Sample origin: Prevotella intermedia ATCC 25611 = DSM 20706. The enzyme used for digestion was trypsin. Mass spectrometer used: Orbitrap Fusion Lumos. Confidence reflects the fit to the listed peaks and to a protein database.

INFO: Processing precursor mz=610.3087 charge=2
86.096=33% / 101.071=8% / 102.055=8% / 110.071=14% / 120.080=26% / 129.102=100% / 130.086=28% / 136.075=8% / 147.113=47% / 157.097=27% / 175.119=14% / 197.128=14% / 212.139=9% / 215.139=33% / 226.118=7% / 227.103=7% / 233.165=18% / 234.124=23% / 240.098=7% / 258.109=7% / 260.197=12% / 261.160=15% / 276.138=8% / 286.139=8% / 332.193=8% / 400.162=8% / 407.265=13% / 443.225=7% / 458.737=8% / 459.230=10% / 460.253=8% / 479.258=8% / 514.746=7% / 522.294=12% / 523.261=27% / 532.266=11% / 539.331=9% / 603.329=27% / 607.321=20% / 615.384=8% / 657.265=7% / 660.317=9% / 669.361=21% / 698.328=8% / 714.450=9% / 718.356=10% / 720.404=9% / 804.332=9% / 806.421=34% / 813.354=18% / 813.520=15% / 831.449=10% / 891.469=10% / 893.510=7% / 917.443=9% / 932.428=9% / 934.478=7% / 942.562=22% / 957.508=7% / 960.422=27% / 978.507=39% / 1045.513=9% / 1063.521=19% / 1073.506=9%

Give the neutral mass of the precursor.
1218.603 Da, obtained as 2 × (m/z − 1.00728).

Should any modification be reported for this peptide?
No, there is none to report.

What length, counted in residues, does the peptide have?
Its length is 10 residues.

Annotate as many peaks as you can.
mz,ion
86.096,Imm-L/I
101.071,Imm-Q
102.055,Imm-E
110.071,Imm-H
120.080,Imm-F
129.102,a2
130.086,y1-NH3
147.113,y1
157.097,b2
233.165,FI-CO internal
240.098,EQ-H2O internal
258.109,EQ internal
260.197,y2
261.160,FI internal
286.139,b3
400.162,HFD internal
407.265,y3
458.737,y7-H2O++
459.230,y7-NH3++
522.294,y4
523.261,y8-H2O++
532.266,y8++
669.361,y5
698.328,b6
806.421,y6
813.354,b7
917.443,y7-NH3
932.428,a8
934.478,y7
960.422,b8
1045.513,y8-H2O
1063.521,y8
1073.506,b9

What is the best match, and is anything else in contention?
#1 GVEQHFDFIK (0.99)
Probable co-eluting peptide: M[+15.9949]KEVVDLVLR (2+, m/z 609.35): y1 175.119, b2 276.138, y5 615.384, y6 714.450, y7 813.520, y8 942.562